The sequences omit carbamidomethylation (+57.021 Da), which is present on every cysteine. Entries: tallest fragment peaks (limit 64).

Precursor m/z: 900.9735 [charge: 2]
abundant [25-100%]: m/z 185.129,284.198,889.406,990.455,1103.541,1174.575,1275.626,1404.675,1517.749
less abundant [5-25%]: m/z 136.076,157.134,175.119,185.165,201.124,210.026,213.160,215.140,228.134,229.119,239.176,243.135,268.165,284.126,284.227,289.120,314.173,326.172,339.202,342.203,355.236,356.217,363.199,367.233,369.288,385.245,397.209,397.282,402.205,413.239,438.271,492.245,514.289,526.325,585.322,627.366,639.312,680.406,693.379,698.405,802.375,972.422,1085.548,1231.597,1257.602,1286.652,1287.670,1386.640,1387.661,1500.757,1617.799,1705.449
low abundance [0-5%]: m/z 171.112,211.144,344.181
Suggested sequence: LAVLETALTSYFESTR
Confidence: very high
Other contenders: none
Modifications: none
Theoretical neutral mass: 1799.9305 Da
Precursor error: +1.1 ppm
Intensity explained: 77%
Backbone bonds with an ion: 13 of 15
Organism: Gibberella zeae
Precursor neutral mass: 1799.932 Da
Explained peaks:
mz,ion
990.455,y8
1275.626,y11
1103.541,y9
185.129,b2
284.198,b3
1174.575,y10
889.406,y7
1404.675,y12
1517.749,y13
802.375,y6
363.199,y3
243.135,LE internal
639.312,y5
157.134,a2
175.119,y1
213.160,VL internal
185.165,VL-CO internal
136.076,immonium Y
326.172,LET-H2O internal
492.245,y4
680.406,b7-H2O
215.140,LT internal
397.282,b4
342.203,VLE internal
369.288,a4
698.405,b7
413.239,AVLE internal
526.325,b5
344.181,LET internal
171.112,AV internal

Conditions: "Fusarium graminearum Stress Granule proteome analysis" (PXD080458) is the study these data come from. The sample was obtained from Fusarium graminearum. Recorded for this sample: extract: stress granule-enriched fraction. Proteolysis was carried out with trypsin. MS used: Q Exactive.